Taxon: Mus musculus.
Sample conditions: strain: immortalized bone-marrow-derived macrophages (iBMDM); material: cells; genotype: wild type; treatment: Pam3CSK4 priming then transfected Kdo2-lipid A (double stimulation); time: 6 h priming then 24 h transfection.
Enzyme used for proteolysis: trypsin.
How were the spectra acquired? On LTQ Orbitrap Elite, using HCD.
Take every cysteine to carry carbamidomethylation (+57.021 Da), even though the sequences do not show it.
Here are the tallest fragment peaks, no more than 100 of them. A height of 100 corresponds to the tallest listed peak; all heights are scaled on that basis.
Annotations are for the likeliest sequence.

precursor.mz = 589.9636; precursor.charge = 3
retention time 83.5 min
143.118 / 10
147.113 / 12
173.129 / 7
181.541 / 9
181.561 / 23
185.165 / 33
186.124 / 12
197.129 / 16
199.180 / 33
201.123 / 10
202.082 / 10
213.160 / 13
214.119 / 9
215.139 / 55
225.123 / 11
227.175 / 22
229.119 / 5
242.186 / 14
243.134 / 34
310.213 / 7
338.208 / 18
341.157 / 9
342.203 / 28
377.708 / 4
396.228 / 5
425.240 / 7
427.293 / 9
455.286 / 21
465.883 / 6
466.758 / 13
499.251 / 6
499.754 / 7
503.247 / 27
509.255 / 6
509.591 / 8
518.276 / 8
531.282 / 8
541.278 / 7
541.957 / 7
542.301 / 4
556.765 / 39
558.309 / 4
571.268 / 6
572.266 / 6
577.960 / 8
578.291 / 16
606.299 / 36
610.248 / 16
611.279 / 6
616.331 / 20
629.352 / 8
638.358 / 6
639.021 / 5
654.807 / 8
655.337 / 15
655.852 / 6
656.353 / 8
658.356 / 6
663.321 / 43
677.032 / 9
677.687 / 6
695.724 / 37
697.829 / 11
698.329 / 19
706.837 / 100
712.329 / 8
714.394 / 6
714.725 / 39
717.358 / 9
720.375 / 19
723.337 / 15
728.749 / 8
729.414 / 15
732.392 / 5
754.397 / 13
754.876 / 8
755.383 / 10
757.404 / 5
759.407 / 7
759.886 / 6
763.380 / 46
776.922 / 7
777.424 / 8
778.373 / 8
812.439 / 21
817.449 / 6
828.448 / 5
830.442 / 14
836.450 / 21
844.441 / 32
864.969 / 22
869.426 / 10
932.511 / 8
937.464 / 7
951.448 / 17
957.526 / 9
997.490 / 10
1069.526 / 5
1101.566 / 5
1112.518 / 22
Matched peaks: 147.113: y1+ +K, 518.276: y4+ +ELE, 655.337: y5+ +H, 377.708: y6++ +V, 869.426: y7+ +D, 997.490: y8+ +Q, 499.251: y8++, 1112.518: y9+ +D, 556.765: y9++, 606.299: y10++ +V, 663.321: y11++ +N, 706.837: y12++ +S, 763.380: y13++ +L, 509.255: y13+++, 243.134: b2+ +EL, 656.353: b6+, 654.807: y11-NH3++, 697.829: y12-H2O++, 698.329: y12-NH3++, 225.123: b2-H2O+, 338.208: b3-H2O+, 425.240: b4-H2O+, 638.358: b6-H2O+, 215.139: a2+, 499.754: y8++ M+1, 509.591: y13+++ M+1
ID: ELLSNVDQDVHELEK
Confidence: confident, 99%
Modified residues: none | Molecular formula: C75H122N20O29 | Theoretical neutral mass: 1766.8687 Da | Precursor mass error: +0.2 ppm | Share of listed intensity explained: 38% | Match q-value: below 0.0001 | Species: Mus musculus | Measured neutral mass: 1766.869 Da